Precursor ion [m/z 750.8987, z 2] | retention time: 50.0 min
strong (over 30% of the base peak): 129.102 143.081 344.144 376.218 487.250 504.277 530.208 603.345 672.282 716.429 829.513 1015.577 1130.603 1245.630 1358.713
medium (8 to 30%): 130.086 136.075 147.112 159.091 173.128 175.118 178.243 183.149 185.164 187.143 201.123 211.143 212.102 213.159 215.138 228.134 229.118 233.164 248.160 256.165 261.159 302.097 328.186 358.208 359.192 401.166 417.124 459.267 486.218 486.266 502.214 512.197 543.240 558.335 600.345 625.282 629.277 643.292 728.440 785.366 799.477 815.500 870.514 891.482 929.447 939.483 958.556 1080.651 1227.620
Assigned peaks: 129.10 -> y1-H2O+ | 130.09 -> y1-NH3+ | 143.08 -> b1+ | 147.11 -> y1+ | 185.16 -> internal-LV-CO | 201.12 -> internal-LD-CO | 213.16 -> internal-LV | 228.13 -> internal-VQ | 229.12 -> internal-LD | 248.16 -> y2+ | 256.17 -> b2+ | 302.10 -> internal-DGE | 344.14 -> internal-LDD | 358.21 -> y3-H2O+ | 359.19 -> y3-NH3+ | 376.22 -> y3+ | 401.17 -> internal-LDDG | 417.12 -> internal-DDGE | 486.22 -> b4+ | 486.27 -> y4-H2O+ | 487.25 -> y4-NH3+ | 504.28 -> y4+ | 543.24 -> b5+ | 603.35 -> y5+ | 672.28 -> b6+ | 716.43 -> y6+ | 785.37 -> b7+ | 829.51 -> y7+ | 958.56 -> y8+ | 1015.58 -> y9+ | 1130.60 -> y10+ | 1227.62 -> y11-H2O+ | 1245.63 -> y11+ | 1358.71 -> y12+
Putative IDs:
* (carb)-VLDDGELLVQQTK (confidence 90%)
Formula: C64H109N17O24
Calculated monoisotopic mass: 1499.7831 Da
Mass error: -0.2 ppm
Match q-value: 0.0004
From protein: Vesicle-fusing ATPase (NSF, P46459)
Location: 517-529
Species: Homo sapiens
Neutral mass: 1499.783 Da
Residues the ladder does not order: none

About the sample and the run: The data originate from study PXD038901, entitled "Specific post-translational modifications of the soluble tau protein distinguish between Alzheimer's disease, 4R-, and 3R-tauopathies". Sampled organism(s): Homo sapiens. The protease here was trypsin. Instrument used: Orbitrap Fusion Lumos. Fragmentation used: HCD.